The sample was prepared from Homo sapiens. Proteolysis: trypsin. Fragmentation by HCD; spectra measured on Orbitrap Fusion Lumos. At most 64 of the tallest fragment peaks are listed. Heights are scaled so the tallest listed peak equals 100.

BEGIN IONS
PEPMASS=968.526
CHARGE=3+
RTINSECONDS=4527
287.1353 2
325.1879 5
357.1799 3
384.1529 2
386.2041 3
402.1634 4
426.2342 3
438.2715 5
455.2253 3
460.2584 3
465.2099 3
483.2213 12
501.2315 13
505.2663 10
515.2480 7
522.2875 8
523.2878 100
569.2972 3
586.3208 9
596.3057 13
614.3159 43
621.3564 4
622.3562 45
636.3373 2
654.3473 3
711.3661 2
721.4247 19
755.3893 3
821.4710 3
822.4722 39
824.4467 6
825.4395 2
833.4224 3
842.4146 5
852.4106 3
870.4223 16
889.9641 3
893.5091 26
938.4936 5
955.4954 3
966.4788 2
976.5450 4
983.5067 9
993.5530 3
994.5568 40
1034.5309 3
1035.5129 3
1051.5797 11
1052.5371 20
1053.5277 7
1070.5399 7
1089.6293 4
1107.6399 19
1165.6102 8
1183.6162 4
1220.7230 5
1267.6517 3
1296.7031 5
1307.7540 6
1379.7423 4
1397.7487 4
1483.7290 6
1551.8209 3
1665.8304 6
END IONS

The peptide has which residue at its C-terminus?
Arginine, written R.

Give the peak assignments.
426.2342 = y4, 523.2878 = y5, 622.3562 = y6, 721.4247 = y7, 822.4722 = y8, 893.5091 = y9, 994.5568 = y10, 1107.6399 = y11, 1220.7230 = y12, 1307.7540 = y13, 386.2041 = b5, 501.2315 = b6, 614.3159 = b7, 711.3661 = b8, 824.4467 = b9, 938.4936 = b10, 1051.5797 = b11, 1267.6517 = b13, 1483.7290 = b15, 976.5450 = y10-H2O, 1089.6293 = y11-H2O, 483.2213 = b6-H2O, 596.3057 = b7-H2O, 1665.8304 = b17-H2O, 586.3208 = a7, 287.1353 = int. GSAA, 325.1879 = int. PIN, 438.2715 = int. IPIN, 654.3473 = int. PINISE

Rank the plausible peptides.
- VGSAADIPINISETDLSLLTATVVPPSGR(+10), 0.99

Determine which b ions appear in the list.
b5, b6, b7, b8, b9, b10, b11, b13 and b15.

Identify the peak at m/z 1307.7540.
Peak at m/z 1307.7540, assigned y13: the last 13 residues (SLLTATVVPPSGR), charge 1+.

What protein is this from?
Filamin-A (FLNA, P21333), residues 1965 to 1993.

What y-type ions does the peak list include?
y4, y5, y6, y7, y8, y9, y10, y11, y12 and y13.